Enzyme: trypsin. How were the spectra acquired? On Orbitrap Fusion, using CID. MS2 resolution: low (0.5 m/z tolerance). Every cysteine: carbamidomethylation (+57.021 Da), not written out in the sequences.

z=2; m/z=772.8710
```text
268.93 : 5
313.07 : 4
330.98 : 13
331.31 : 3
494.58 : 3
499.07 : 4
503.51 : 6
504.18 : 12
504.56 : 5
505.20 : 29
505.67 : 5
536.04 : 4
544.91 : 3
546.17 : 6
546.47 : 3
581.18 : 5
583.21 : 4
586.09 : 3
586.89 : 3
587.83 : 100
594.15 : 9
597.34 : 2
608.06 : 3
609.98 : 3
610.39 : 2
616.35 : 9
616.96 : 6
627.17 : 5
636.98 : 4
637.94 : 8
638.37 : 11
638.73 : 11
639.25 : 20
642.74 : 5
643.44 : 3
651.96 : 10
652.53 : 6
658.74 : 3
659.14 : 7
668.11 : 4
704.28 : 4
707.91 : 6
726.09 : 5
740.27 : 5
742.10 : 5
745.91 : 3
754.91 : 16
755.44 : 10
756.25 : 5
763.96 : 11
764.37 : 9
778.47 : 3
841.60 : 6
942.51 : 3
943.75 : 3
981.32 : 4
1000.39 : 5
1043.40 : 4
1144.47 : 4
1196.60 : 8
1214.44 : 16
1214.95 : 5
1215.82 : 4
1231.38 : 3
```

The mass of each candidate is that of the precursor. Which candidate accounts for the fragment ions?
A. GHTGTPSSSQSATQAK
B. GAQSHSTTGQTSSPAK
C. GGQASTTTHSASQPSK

Option C, GGQASTTTHSASQPSK. Matched b and y ions stand at 2 for A, 0 for B and 13 for C.

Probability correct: 99%
Marked peaks:
1214.44  b13+
330.98  y3+
763.96  parent-H2O++
651.96  y13++
616.35  y12++
546.17  y5+
1043.40  y10+
1144.47  y11+
313.07  y3-H2O+
981.32  b11-H2O+
1231.38  y12+
942.51  y9+
586.09  b7-NH3+